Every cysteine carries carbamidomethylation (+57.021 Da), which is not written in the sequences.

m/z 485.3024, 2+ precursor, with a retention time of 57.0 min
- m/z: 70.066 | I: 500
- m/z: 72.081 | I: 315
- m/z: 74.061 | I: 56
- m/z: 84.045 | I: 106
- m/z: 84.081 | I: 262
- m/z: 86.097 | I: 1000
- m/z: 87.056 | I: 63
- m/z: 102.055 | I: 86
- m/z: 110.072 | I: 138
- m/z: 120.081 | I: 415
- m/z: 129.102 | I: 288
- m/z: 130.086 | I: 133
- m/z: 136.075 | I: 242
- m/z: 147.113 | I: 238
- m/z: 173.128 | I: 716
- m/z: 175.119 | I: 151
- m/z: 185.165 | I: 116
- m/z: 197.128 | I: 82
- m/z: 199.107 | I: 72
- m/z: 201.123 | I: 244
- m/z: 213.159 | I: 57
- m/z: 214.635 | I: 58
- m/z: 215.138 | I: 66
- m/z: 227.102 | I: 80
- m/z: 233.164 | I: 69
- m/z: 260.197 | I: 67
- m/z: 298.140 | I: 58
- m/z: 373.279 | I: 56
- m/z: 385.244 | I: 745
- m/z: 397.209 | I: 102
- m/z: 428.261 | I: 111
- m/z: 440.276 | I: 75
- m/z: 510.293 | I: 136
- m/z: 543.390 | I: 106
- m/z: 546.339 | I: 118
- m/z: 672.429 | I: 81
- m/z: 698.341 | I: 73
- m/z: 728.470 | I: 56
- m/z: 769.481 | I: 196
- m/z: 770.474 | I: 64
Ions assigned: y1 +K 147.113; y2 +I 260.197; y3 +L 373.279; y5 +AV 543.390; y6 +E 672.429; y7 +P 769.481; y7^2 385.244; b2 +SL 201.123; y1-H2O 129.102; y1-NH3 130.086; a2 173.128; internal VL-CO 185.165; internal PE-CO 199.107; internal VL 213.159; internal PE 227.102; internal PEA 298.140; internal PEAV 397.209; internal PEAVL 510.293; immonium P 70.066; immonium V 72.081; immonium E-H2O 84.045; immonium K-NH3 84.081; immonium L/I 86.097; immonium E 102.055
Best match: SLPEAVLIK - near certain, 99%
Elemental formula: C45H80N10O13
Monoisotopic mass: 968.5906 Da
Error: -0.4 ppm
Cleavages seen: 6 of 8
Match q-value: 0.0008
Protein match: Asparagine--tRNA ligase, cytoplasmic (100117945, A0A7M7Q0Y8)
Residues: 115-123
Organism: Nasonia vitripennis
Stretches of unproven order: S1-L2, A5-V6

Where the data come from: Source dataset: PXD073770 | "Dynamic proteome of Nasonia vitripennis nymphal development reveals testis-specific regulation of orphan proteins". The specimen is from Nasonia vitripennis. Proteolytic enzyme: trypsin. Run on Q Exactive HF.